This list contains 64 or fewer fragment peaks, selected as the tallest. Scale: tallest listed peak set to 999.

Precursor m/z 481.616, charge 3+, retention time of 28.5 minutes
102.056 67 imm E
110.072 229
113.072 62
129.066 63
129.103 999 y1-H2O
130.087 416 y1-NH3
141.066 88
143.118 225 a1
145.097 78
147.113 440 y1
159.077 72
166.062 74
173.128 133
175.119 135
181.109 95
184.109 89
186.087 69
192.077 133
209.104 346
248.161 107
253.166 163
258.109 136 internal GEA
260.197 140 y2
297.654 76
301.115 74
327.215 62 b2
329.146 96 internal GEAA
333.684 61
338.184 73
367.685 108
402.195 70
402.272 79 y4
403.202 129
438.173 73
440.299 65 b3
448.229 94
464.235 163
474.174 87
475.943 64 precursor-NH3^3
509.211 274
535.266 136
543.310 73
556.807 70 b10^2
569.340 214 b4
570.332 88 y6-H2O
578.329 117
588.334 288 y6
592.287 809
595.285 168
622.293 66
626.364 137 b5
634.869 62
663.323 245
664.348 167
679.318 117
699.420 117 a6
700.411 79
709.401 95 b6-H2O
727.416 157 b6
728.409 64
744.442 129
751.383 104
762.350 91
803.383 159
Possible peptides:
#1 [Carbamidomethyl]-IRIEGTKGEAALK (confidence 0.70)
Precursor neutral mass: 1441.826 Da

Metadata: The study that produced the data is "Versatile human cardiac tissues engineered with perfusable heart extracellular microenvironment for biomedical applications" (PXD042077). The material is from Sus scrofa domesticus. The sample: material: decellularized heart extracellular matrix hydrogel. Digestion enzyme: trypsin. MS2 spectra: HCD, acquired on Q Exactive HF.